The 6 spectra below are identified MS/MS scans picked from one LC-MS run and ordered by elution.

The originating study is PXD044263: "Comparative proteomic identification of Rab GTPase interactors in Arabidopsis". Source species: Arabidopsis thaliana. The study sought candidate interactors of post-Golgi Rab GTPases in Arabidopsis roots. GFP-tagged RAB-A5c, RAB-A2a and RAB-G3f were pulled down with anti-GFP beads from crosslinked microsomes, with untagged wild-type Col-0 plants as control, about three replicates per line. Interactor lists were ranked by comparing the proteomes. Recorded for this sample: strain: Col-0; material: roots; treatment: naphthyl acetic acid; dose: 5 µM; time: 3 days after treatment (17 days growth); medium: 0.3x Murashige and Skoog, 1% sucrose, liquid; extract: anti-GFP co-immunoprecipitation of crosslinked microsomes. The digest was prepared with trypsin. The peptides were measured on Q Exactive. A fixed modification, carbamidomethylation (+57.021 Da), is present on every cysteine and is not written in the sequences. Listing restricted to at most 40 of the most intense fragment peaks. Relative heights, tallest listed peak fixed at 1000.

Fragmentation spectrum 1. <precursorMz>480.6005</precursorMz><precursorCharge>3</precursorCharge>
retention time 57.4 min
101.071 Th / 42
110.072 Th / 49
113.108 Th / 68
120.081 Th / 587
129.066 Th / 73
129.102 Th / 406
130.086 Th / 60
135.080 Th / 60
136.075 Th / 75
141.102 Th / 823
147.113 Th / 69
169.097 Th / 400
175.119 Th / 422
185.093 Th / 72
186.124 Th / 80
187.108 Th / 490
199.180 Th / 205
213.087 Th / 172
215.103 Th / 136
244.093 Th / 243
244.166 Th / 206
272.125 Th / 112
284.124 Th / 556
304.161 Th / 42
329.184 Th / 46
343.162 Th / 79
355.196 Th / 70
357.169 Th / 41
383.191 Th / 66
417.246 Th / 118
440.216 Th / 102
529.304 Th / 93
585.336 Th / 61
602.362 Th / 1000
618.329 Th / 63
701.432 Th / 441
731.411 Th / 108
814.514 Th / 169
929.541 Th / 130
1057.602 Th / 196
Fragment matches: y(1) 175.119; y(2) 304.161; y(3) 417.246; y(5) 602.362; y(6) 701.432; y(7) 814.514; y(8) 929.541; y(10) 1057.602; y(10)++ 529.304; b(2) 169.097; b(3) 284.124; b(4) 383.191; b(5) 440.216; y(5)-NH3 585.336; a(2) 141.102; a(4) 355.196; internal GA-CO 101.071; internal GA 129.066; internal GK 186.124; internal DV-CO 187.108; internal DV 215.103; internal GAD 244.093; internal DVG 272.125; internal ADVG 343.162
Peptide candidates:
* [+26.0157]-AADVGADLVGKIER (confidence 85%)

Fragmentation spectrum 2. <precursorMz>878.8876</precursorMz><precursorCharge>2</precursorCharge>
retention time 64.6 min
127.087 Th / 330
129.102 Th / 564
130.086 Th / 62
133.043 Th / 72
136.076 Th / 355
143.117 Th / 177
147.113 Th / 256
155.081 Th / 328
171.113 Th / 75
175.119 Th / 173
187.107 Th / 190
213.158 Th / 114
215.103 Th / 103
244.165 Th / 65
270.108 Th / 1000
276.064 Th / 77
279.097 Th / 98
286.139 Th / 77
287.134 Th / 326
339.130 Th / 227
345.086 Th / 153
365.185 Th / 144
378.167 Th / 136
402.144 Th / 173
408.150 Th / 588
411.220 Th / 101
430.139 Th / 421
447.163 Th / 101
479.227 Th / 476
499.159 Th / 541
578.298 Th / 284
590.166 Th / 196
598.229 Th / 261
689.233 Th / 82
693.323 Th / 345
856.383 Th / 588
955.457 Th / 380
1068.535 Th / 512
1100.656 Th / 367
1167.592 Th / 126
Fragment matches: y(1) 147.113; y(3) 365.185; y(4) 479.227; y(5) 578.298; y(6) 693.323; y(7) 856.383; y(8) 955.457; y(9) 1068.535; y(10) 1167.592; b(2) 155.081; b(3) 270.108; b(4) 430.139; b(5) 590.166; b(6) 689.233; y(1)-H2O 129.102; y(1)-NH3 130.086; a(2) 127.087; a(4) 402.144; internal DV-CO 187.107; internal VL 213.158; internal DV 215.103; internal DC 276.064; internal YD 279.097; internal VYD 378.167; C(cam) immonium 133.043; Y immonium 136.076
Peptide candidates:
* [+26.0157]-GADCCVLVYDVNSMK (confidence 90%)

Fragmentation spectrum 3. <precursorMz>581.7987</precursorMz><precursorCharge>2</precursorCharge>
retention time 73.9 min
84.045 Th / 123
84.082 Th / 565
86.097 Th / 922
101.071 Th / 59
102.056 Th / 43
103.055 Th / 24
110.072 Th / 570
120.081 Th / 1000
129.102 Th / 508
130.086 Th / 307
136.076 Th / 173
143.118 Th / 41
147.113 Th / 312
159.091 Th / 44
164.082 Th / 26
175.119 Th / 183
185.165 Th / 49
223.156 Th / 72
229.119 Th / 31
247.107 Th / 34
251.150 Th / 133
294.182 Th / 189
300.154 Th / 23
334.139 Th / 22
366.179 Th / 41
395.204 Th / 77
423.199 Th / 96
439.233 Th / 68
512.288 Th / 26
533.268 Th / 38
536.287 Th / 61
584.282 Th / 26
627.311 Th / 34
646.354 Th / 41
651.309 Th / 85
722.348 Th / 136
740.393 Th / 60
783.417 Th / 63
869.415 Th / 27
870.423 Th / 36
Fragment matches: y(1) 147.113; y(2) 294.182; y(4) 512.288; y(5) 627.311; y(6) 740.393; y(7)++ 439.233; b(4) 423.199; b(5) 536.287; b(6) 651.309; b(7) 722.348; b(8) 869.415; y(1)-H2O 129.102; y(1)-NH3 130.086; a(4) 395.204; internal LH-CO 223.156; internal LD 229.119; internal LH 251.150; internal LDA 300.154; internal DAF 334.139; internal HLD 366.179; K-NH3 immonium 84.082; L/I immonium 86.097; H immonium 110.072; F immonium 120.081
Peptide candidates:
* N[+0.9840]GLHLDAFFK (confidence 95%)

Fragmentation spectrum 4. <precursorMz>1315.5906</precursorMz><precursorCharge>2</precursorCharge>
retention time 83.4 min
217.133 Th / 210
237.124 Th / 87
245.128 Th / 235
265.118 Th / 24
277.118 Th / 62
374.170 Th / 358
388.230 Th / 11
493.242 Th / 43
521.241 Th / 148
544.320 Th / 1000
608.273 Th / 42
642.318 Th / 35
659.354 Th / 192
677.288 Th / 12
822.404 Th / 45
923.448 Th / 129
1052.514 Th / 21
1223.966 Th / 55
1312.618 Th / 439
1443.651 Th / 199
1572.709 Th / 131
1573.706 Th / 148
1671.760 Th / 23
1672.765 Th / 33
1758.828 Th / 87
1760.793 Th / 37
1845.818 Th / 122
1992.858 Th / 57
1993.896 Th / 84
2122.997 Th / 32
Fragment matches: y(3) 388.230; y(5) 544.320; y(6) 659.354; y(7) 822.404; y(8) 923.448; y(9) 1052.514; y(11) 1312.618; y(12) 1443.651; y(13) 1572.709; y(14) 1671.760; y(15) 1758.828; y(16) 1845.818; b(2) 265.118; y(6)-NH3 642.318; a(2) 237.124; internal PF-CO 217.133; internal PF 245.128; internal FE 277.118; internal PFE 374.170; internal PFEF 521.241; internal PFEFS 608.273; y(13) isotope 1573.706; y(14) isotope 1672.765
Peptide candidates:
* TYPFEFSSVEMPYETYN[+0.9840]GVNVR (confidence 99%)

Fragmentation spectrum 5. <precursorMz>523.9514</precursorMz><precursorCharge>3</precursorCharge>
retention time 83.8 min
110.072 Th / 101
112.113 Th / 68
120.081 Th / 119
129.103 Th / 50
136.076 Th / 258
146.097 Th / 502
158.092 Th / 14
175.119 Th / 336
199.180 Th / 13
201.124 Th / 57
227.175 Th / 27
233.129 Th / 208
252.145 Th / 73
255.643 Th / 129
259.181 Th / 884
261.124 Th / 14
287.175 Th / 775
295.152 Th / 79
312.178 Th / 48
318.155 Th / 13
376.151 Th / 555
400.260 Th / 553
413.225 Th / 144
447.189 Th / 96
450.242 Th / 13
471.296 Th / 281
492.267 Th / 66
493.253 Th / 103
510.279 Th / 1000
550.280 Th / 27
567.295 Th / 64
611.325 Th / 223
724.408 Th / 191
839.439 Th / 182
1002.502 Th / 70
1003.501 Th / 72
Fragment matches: y(1) 175.119; y(2) 312.178; y(3) 413.225; y(4) 510.279; y(4)++ 255.643; y(5) 611.325; y(6) 724.408; y(7) 839.439; y(8) 1002.502; y(9)++ 550.280; b(2) 287.175; b(3) 400.260; b(4) 471.296; y(1)-NH3 158.092; y(2)-NH3 295.152; y(4)-H2O 492.267; y(4)-NH3 493.253; a(1) 112.113; a(2) 259.181; internal PY-CO 233.129; internal PY 261.124; internal PYD 376.151; internal APYD 447.189; H immonium 110.072; F immonium 120.081; Y immonium 136.076; y(8) isotope 1003.501
Peptide candidates:
* [+26.0157]-LFLAPYDLTPTHR (confidence 90%)

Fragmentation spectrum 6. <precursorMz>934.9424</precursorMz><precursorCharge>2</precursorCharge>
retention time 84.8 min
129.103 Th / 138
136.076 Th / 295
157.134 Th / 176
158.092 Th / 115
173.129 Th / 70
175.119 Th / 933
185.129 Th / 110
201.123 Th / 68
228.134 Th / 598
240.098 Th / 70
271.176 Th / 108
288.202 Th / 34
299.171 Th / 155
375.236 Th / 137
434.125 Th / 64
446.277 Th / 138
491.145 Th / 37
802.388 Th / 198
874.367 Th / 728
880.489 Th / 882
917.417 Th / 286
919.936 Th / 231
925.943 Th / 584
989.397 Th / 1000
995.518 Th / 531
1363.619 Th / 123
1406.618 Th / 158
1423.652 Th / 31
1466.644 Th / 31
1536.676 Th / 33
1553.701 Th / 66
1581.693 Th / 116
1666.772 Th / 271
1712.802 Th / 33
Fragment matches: y(1) 175.119; y(2) 288.202; y(3) 375.236; y(4) 446.277; y(8) 880.489; y(9) 995.518; y(13) 1423.652; b(3) 228.134; b(4) 299.171; b(9) 874.367; b(10) 989.397; b(16) 1581.693; y(1)-NH3 158.092; y(2)-NH3 271.176; y(13)-NH3 1406.618; y(14)-NH3 1553.701; p-H2O++ 925.943; internal LA-CO 157.134; internal SL-CO 173.129; internal LA 185.129; internal SL 201.123
Peptide candidates:
* AGVAFGSFDDSFSLASLR plus a sodium ion in place of a proton (+21.982 Da), site not determined (confidence 90%)